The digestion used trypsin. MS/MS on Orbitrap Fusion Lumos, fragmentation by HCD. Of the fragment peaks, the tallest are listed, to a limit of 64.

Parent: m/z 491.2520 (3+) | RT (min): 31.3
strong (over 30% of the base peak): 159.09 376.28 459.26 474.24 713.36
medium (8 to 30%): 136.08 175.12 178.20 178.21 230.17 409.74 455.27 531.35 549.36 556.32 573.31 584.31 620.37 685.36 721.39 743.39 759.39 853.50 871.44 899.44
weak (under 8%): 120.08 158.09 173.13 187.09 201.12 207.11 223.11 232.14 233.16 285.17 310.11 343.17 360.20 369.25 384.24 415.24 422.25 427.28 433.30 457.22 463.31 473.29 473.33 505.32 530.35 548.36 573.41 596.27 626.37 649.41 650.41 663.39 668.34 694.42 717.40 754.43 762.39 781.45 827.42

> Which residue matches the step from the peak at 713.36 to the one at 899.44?
That is a gap of 186.08, so it matches tryptophan (W) (residue mass 186.08).

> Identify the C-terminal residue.
The residue is arginine (R).

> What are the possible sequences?
1. RQVAEEWVNQGR, 99%

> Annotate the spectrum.
y1-17 (158.09), Imm-W (159.09), y1 (175.12), y2 (232.14), b2 (285.17), y3-17 (343.17), y3 (360.20), b3 (384.24), a4 (427.28), b4 (455.27), y4-17 (457.22), y4 (474.24), a5 (556.32), y5 (573.31), b5 (584.31), a6 (685.36), b6 (713.36), y6 (759.39), a7 (871.44), b7 (899.44)

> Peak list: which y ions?
y1, y2, y3, y4, y5 and y6.